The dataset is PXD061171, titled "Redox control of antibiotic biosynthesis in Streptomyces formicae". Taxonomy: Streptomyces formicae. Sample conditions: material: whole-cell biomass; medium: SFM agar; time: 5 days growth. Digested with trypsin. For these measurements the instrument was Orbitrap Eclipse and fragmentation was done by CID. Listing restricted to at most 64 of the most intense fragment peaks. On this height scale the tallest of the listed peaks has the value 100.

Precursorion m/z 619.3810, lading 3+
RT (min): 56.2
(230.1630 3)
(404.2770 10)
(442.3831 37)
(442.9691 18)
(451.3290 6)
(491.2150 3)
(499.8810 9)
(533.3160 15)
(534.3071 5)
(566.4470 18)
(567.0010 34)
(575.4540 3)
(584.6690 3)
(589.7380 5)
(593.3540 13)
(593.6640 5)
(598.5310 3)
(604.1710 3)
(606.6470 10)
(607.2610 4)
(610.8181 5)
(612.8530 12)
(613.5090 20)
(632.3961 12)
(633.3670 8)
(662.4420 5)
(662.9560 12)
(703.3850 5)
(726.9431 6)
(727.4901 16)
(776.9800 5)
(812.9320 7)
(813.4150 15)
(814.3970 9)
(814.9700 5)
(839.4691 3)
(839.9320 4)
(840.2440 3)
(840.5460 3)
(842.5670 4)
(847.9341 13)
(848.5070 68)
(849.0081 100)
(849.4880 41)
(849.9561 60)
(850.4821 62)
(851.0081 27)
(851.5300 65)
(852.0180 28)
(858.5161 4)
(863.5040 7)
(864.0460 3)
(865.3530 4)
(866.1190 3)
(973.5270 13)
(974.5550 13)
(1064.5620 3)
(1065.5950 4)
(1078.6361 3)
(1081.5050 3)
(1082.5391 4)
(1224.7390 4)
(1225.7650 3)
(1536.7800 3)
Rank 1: [TMTpro]-VEVPEDK[TMTpro]K[TMTpro], 0.90
Molecular formula: C65[13C]21H145N13[15N]6O24 | Precursor mass error: -1.3 ppm | Bond coverage: 6 of 7 | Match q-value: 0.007 | Protein: Desferrioxamine E biosynthesis protein DesD, Siderophore synthetase superfamily, group C, Siderophore synthetase component, ligase (KY5_2924, A0A291Q8I5) | Residues: 481-488 | Organism: Streptomyces formicae | Measured neutral mass: 1855.121 Da | Order not fixed by the main ion series: P4-E5
Ion assignments: 404.2770 [b1]; 451.3290 [y1]; 533.3160 [b2]; 612.8530 [y5++]; 632.3961 [b3]; 703.3850 [b7++]; 726.9431 [y7++]; 858.5161 [b5]; 973.5270 [b6]; 1224.7390 [y5]